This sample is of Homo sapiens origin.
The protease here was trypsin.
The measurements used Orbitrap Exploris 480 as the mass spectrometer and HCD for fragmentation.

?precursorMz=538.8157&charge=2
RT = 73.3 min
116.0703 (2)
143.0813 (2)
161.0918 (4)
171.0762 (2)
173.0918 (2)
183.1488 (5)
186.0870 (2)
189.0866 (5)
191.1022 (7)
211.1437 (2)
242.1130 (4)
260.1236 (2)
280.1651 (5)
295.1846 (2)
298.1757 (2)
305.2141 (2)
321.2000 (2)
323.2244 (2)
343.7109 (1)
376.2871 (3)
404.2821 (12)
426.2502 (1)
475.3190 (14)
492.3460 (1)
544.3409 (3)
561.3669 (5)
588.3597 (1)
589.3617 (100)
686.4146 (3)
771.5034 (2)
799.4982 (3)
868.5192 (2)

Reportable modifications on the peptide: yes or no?
Yes (a TMTpro tag on the N-terminus).

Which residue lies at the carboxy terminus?
Alanine, i.e. A.

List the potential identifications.
(+304.21)-VANPLSTA, near certain

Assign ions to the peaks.
b3 at 589.3617; b2 at 475.3190; b1 at 404.2821; y2 at 191.1022; int PL-CO at 183.1488; int PLS-H2O at 280.1651; a3 at 561.3669; int ST at 189.0866; int ST-CO at 161.0918; a1 at 376.2871; b5 at 799.4982; b4 at 686.4146; a5 at 771.5034; int AN at 186.0870; int PLS at 298.1757; y3-H2O at 260.1236; whole tag at 305.2141; y2-H2O at 173.0918; int ST-H2O at 171.0762; int PL at 211.1437; b6-H2O at 868.5192

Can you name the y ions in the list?
y2.

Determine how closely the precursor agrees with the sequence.
Calculated m/z 538.8172 implies an error of -2.8 ppm.

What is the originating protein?
Angiotensinogen (AGT, P01019), residues 469 to 476.

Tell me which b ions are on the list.
b1, b2, b3, b4 and b5.